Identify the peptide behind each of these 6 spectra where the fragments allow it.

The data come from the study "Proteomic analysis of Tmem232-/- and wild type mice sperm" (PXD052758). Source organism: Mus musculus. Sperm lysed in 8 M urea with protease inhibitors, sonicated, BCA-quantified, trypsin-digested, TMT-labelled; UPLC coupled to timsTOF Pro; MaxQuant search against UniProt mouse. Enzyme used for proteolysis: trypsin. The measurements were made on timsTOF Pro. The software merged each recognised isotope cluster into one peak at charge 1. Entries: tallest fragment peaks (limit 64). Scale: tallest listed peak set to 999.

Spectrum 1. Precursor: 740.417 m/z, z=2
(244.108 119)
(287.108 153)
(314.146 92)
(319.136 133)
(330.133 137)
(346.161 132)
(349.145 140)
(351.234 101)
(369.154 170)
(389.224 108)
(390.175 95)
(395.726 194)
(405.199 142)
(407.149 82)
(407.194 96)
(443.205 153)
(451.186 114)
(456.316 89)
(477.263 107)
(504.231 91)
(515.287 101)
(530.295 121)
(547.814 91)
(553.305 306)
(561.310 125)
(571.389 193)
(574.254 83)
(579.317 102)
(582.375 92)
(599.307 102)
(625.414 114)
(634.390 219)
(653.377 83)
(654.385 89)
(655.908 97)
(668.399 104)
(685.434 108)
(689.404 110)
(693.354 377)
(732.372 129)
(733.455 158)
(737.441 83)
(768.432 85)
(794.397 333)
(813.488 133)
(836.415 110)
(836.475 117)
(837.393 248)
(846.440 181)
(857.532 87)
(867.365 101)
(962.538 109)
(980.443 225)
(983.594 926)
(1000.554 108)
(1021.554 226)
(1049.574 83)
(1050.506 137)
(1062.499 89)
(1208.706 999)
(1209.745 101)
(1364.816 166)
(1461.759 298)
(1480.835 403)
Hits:
1. DGVPQHLVLFLGGK - 75%
2. something unlisted - 25%
Assignments:
  547.81 y10-NH3²⁺
  634.39 y6
  654.39 y12²⁺
  733.46 y7
  846.44 b8
  983.59 y9
  1208.71 y11

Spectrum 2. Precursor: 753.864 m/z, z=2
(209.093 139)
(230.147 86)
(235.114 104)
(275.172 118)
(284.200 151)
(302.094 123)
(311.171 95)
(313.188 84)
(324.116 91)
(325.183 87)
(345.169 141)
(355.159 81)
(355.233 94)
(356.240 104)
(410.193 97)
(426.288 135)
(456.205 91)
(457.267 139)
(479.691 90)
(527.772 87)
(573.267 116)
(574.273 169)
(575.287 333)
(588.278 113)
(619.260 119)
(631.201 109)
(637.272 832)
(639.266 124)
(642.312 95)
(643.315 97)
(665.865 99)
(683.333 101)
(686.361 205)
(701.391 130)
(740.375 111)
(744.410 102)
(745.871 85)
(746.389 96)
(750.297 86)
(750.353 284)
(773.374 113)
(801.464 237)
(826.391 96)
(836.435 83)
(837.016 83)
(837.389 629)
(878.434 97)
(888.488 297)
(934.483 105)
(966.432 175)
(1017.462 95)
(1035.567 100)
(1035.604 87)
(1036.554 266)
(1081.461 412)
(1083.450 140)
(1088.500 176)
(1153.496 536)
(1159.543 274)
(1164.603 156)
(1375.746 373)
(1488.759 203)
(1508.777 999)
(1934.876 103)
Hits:
1. GILAADESIGSM(+15.99)GNR - 99%
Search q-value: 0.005
Protein: Fructose-bisphosphate aldolase (Aldoart1, A6ZI46)
Assignments:
  284.20 b3
  355.23 b4
  410.19 y8-H2O²⁺
  619.26 y6-H2O
  637.27 y6
  686.36 y7-CH4SO
  750.35 y7
  837.39 y8
  966.43 y9
  1017.46 y10-CH4SO
  1081.46 y10
  1088.50 y11-CH4SO

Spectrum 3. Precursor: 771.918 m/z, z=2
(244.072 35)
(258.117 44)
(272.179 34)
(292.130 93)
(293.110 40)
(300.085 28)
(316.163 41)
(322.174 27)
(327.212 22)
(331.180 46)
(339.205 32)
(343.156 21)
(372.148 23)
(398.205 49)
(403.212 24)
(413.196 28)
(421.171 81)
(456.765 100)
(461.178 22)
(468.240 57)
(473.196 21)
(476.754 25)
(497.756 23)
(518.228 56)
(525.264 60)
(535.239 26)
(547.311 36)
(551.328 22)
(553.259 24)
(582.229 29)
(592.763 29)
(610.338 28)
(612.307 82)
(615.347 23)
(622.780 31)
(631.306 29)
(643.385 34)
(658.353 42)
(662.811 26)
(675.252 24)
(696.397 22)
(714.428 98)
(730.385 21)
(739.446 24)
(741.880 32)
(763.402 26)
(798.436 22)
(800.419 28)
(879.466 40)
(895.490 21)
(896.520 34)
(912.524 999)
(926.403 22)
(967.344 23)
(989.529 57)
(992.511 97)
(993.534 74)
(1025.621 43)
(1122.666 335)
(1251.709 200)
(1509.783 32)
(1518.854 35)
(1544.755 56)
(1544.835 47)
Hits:
1. YQEPIPTAQLVQR - 99%
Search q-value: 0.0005
Protein: Proteasome subunit alpha type-2 (Psma2, P49722)
Assignments:
  292.13 b2
  398.21 internal-PTAQ
  421.17 b3
  456.77 y8²⁺
  518.23 b4
  631.31 b5
  643.39 y5
  714.43 y6
  763.40 precursor-NH3²⁺
  798.44 y7-NH3
  895.49 y8-NH3
  912.52 y8
  1025.62 y9
  1122.67 y10
  1251.71 y11

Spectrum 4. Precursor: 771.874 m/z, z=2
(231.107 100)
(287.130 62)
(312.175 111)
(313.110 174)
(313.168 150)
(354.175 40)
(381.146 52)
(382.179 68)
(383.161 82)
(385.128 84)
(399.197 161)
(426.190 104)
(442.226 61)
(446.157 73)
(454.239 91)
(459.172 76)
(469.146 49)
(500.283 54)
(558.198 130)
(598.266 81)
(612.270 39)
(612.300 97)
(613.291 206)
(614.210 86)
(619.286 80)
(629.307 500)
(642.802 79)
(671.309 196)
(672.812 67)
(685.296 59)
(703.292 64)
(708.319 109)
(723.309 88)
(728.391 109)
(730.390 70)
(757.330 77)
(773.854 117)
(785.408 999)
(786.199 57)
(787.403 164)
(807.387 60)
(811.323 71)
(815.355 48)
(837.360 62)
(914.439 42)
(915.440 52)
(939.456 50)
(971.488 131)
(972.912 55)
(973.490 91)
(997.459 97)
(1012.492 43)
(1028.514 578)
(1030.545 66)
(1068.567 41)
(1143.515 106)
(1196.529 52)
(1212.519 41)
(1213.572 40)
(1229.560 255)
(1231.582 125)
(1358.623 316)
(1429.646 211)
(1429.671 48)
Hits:
1. LAQSN(+0.98)GWGVMVSHR - 95%
Assignments:
  312.18 y2
  382.18 y3-NH3
  612.30 y5-NH3
  629.31 y5
  671.31 y12-NH3²⁺
  728.39 y6
  785.41 y7
  815.36 b8
  914.44 b9
  971.49 y8
  1028.51 y9
  1143.52 y10
  1213.57 b12-H2O
  1231.58 b12
  1358.62 y12
  1429.67 y13

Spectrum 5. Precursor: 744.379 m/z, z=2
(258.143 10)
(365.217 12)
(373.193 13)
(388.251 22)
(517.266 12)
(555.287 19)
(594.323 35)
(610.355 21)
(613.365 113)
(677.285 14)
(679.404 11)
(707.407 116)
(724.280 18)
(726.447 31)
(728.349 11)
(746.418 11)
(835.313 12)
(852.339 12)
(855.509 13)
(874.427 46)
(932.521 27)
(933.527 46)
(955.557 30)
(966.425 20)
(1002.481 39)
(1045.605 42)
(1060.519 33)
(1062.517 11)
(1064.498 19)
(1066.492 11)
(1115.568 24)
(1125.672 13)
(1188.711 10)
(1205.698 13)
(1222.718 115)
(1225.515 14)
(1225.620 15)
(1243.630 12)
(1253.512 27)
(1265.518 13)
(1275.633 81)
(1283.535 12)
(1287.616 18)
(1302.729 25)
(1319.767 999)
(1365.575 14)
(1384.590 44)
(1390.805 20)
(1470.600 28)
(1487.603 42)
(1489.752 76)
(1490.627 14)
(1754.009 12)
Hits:
1. LMQLQEDLAAAER - 90%
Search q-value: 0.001
Protein: Myosin-11 (Myh11, O08638)
Assignments:
  373.19 b3
  517.27 y5
  728.35 y7-NH3
  874.43 y8
  1002.48 y9
  1115.57 y10
  1225.62 y11-H2O
  1243.63 y11

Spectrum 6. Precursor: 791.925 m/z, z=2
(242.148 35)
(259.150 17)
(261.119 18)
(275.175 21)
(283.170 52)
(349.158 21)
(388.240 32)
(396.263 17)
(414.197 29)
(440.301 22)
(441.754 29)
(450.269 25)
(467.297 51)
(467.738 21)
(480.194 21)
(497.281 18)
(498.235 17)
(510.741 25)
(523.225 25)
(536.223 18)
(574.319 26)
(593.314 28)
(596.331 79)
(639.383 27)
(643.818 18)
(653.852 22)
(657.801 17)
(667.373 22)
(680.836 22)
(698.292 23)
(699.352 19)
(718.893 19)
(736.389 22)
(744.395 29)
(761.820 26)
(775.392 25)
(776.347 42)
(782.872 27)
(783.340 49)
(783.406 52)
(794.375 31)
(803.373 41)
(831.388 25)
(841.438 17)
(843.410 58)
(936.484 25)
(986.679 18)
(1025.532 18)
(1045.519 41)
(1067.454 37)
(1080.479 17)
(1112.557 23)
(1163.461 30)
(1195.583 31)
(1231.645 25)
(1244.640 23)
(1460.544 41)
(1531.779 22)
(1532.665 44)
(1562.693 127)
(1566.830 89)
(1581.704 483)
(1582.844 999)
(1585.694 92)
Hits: unknown